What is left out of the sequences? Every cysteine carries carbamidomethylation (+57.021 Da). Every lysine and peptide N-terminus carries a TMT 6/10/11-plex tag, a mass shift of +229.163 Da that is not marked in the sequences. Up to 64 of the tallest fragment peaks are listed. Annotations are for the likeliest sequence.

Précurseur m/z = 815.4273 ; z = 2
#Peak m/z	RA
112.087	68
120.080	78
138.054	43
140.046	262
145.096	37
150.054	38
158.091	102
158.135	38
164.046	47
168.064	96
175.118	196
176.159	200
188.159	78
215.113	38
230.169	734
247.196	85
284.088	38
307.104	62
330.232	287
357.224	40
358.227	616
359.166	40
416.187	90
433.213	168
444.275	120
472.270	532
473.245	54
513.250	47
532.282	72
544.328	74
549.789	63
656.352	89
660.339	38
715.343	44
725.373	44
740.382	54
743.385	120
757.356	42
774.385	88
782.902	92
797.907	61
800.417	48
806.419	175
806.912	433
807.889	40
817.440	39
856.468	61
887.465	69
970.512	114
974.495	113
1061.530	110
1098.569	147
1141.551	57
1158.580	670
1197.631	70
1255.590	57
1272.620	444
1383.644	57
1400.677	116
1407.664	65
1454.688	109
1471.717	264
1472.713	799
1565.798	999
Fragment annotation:
175.118  y1
433.213  y5
532.282  y6
660.339  y7
774.385  y8
887.465  y9
974.495  y10
1061.530  y11
1158.580  y12
1272.620  y13
358.227  b1
472.270  b2
656.352  b4
743.385  b5
856.468  b6
970.512  b7
1098.569  b8
1197.631  b9
158.091  y1-NH3
215.113  y2-NH3
359.166  y4-NH3
416.187  y5-NH3
757.356  y8-NH3
1141.551  y12-NH3
1255.590  y13-NH3
725.373  b5-H2O
330.232  a1
444.275  a2
806.419  prec-H2O++
806.912  prec-NH3++
112.087  imm R-NH3
230.169  cleaved tag
Candidate: QNPSSLNQVGSGGR - almost certain
Monoisotopic mass: 1628.8433 Da; Source protein: WD repeat-containing protein 74 (NEMVEDRAFT_v1g197799, A7RIX5); Precursor neutral mass: 1628.840 Da; Residues the ladder does not order: G10-G13

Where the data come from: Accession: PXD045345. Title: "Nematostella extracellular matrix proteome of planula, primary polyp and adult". Species sampled: Nematostella vectensis. Cleaved with trypsin. The instrument in this experiment was Q Exactive.